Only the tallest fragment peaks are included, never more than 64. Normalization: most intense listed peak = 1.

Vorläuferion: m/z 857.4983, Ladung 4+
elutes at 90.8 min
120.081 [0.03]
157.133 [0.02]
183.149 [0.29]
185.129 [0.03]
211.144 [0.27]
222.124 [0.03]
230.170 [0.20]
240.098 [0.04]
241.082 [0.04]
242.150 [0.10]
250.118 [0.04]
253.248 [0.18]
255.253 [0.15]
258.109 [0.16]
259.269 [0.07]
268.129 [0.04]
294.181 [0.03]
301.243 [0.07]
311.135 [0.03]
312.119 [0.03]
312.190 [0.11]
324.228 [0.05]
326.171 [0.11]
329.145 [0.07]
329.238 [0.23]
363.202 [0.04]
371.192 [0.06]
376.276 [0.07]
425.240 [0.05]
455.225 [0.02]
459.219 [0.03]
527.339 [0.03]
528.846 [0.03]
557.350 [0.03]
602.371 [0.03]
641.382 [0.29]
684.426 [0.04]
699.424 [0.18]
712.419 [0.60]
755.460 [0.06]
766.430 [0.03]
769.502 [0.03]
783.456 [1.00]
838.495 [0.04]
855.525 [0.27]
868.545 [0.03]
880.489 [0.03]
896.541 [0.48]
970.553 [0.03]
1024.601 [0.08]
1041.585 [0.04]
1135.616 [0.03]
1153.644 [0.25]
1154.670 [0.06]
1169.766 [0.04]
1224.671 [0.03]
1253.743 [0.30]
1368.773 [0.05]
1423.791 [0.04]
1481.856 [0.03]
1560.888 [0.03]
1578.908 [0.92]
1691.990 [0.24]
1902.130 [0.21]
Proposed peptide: (+229.16)-VPTNAALQEALSTPILPLDVLADRPPEK(+229.16)
Estimated confidence: 0.99
Next best: none
Molecular formula: C149[13C]8H262N36[15N]2O46; Theoretical neutral mass: 3425.9540 Da; Precursor error: +3.0 ppm; Backbone bonds with an ion: 22 of 27
Interpreted peaks: 376.28: y1, 602.37: y3, 699.42: y4, 855.53: y5, 970.55: y6, 1041.59: y7, 1154.67: y8, 1253.74: y9, 1368.77: y10, 1481.86: y11, 1578.91: y12, 1691.99: y13, 1902.13: y15, 329.24: b1, 527.34: b3, 641.38: b4, 712.42: b5, 783.46: b6, 896.54: b7, 1024.60: b8, 1153.64: b9, 1224.67: b10, 838.50: y5-NH3, 1560.89: y12-H2O, 766.43: b6-NH3, 301.24: a1, 684.43: a5, 755.46: a6, 868.55: a7, 157.13: internal AL-CO, 183.15: internal PI-CO, 185.13: internal AL, 211.14: internal PI, 240.10: internal QE-H2O, 242.15: internal LQ, 258.11: internal QE, 294.18: internal TPI-H2O, 311.14: internal QEA-H2O, 312.19: internal TPI, 324.23: internal PIL, 326.17: internal PLD, 329.15: internal QEA, 371.19: internal LQE, 425.24: internal PLDV, 455.23: internal PTNAA, 230.17: whole tag

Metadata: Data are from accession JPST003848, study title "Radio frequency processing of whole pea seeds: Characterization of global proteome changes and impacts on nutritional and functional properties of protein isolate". Sample source (organism): Lathyrus oleraceus subsp. oleraceus. Sample details: material: seed protein isolate. The protease used was trypsin. The instrument in this experiment was Q Exactive.